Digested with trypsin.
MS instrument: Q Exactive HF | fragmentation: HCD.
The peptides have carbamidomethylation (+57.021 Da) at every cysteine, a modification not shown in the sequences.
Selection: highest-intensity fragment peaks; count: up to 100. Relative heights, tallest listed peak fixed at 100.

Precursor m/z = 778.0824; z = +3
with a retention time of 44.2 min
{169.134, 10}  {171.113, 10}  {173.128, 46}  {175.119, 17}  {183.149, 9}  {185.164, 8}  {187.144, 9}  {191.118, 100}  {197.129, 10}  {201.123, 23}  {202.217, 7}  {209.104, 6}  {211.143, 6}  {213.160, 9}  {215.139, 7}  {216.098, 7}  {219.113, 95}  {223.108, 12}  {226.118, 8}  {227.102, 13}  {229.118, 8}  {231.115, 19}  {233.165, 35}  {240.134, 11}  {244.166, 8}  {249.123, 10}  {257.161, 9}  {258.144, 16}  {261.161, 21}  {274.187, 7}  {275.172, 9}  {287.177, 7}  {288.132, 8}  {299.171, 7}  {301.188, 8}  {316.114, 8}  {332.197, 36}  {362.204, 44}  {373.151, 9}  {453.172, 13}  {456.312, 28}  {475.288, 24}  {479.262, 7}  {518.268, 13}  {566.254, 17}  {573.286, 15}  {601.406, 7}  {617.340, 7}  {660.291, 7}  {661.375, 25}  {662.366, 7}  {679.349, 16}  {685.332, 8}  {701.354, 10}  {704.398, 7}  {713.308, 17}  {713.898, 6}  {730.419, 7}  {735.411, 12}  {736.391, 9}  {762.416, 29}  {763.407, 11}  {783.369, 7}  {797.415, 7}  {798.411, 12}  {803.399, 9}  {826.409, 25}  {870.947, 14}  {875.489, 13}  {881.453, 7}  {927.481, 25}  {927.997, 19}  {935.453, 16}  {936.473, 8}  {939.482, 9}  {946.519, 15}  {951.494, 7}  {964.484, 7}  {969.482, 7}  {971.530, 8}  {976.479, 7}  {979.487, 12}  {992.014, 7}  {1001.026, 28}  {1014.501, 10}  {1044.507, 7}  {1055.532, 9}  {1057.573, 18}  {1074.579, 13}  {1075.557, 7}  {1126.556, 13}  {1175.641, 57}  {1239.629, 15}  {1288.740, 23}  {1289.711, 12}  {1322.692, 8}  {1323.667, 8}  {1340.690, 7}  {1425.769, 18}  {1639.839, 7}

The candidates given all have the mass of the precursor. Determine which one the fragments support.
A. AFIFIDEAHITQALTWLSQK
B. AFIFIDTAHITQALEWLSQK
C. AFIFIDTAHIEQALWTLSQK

A, namely AFIFIDEAHITQALTWLSQK. Number of matched b and y ions: 19 for A, 11 for B and 14 for C.

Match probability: 0.99
Annotated peaks: a2 191.118; b2 219.113; y10 1175.641; int LS-28 173.128; y3 362.204; b3 332.197; int FI-28 233.165; y6 762.416; y17^2+ 1001.026; y16^2+ 927.481; y5 661.375; y4 475.288; y11 1288.740; int LS 201.123; int FI 261.161; y18^2+ 1057.573; y12 1425.769; y2-17 258.144; y8 946.519; y15^2+ 870.947; y7 875.489; y9 1074.579; int DEAH 453.172; int IT-18 197.129; y2-18 257.161; int IT-28 187.144; y2 275.172; int ID 229.118; int DEA 316.114; b12-17^2+ 685.332; int TW 288.132; y12-18^2+ 704.398; y17-18^2+ 992.014; int SQ 216.098; int IT 215.139; b4 479.262; b9 1044.507; int AH 209.104